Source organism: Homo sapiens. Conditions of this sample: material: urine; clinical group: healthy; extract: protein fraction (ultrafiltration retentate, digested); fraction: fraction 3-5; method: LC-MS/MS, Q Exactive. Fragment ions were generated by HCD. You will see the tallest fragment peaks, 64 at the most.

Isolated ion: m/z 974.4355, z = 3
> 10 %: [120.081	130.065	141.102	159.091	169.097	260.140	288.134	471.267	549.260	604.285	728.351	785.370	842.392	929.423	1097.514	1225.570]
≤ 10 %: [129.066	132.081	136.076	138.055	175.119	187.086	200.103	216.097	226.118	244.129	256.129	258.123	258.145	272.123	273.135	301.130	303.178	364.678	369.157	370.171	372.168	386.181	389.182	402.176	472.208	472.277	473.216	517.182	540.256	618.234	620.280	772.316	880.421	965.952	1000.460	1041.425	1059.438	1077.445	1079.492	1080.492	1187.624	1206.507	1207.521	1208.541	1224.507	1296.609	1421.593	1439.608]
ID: TWTTGDQDTAFTNWAQPASGGPC(cam)PAQR
Posterior probability: 99%
Other candidates: n/a
Modified residues: carbamidomethylation on C23
Molecular formula: C125H181N37O43S
Theoretical neutral mass: 2920.2835 Da
Precursor mass error: +0.4 ppm
Matched intensity: 85%
Bond coverage: 16 of 26
Protein: Endosialin (CD248, Q9HCU0)
Position in protein: 104-130
Precursor neutral mass: 2920.285 Da
Residues the ladder does not order: T1-W2, T4-A10, T12-N13, P22-C23, P24-A25
Ions assigned: 175.119 y1; 303.178 y2; 471.267 y4; 728.351 y6; 364.678 y6^2; 785.370 y7; 842.392 y8; 929.423 y9; 1000.460 y10; 1097.514 y11; 549.260 y11^2; 1225.570 y12; 1296.609 y13; 288.134 b2; 389.182 b3; 1077.445 b10; 1224.507 b11; 1439.608 b13; 1080.492 y11-17; 540.256 y11-18^2; 1208.541 y12-17; 604.285 y12-18^2; 1207.521 y23-18^2; 1059.438 b10-18; 1206.507 b11-18; 1421.593 b13-18; 260.140 a2; 141.102 internal PA-28; 169.097 internal PA; 200.103 internal AQ; 216.097 internal TN; 226.118 internal QP; 256.129 internal PAS; 258.123 internal WA; 273.135 internal NW-28; 301.130 internal NW; 370.171 internal PASGG; 372.168 internal NWA; 386.181 internal WAQ; 402.176 internal TNW; 473.216 internal TNWA; 120.081 imm. F; 159.091 imm. W